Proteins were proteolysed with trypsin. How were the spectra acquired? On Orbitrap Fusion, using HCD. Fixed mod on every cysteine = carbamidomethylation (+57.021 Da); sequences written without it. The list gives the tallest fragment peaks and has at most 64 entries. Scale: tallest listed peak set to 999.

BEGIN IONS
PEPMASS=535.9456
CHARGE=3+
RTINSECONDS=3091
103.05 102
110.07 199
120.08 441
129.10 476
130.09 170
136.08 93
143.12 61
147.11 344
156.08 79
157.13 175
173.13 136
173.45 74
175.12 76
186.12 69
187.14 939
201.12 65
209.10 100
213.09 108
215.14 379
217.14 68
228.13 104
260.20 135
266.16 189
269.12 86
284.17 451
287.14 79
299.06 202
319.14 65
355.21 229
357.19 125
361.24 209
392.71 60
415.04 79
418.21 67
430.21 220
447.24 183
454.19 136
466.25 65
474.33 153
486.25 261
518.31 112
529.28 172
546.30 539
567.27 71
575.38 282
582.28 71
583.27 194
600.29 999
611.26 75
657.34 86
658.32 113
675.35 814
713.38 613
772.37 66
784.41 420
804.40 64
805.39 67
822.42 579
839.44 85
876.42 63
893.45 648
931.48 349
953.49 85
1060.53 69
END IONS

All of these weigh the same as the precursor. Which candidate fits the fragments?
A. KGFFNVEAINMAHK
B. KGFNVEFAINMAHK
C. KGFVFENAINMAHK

B

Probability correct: 0.99
Interpreted peaks: [(110.07, "imm H"), (120.08, "imm F"), (129.10, "y1-H2O"), (130.09, "y1-NH3"), (147.11, "y1"), (186.12, "b2"), (209.10, "AH internal"), (228.13, "IN internal"), (266.16, "y2-H2O"), (284.17, "y2"), (319.14, "GFN internal"), (355.21, "y3"), (357.19, "y6++"), (392.71, "y7++"), (418.21, "GFNV internal"), (430.21, "b4-NH3"), (447.24, "b4"), (454.19, "NMAH internal"), (466.25, "y8++"), (486.25, "y4"), (518.31, "a5"), (529.28, "b5-NH3"), (546.30, "b5"), (583.27, "y5-NH3"), (600.29, "y5"), (657.34, "b6-H2O"), (658.32, "b6-NH3"), (675.35, "b6"), (713.38, "y6"), (784.41, "y7"), (804.40, "b7-H2O"), (805.39, "b7-NH3"), (822.42, "b7"), (876.42, "b8-NH3"), (893.45, "b8"), (931.48, "y8"), (1060.53, "y9")]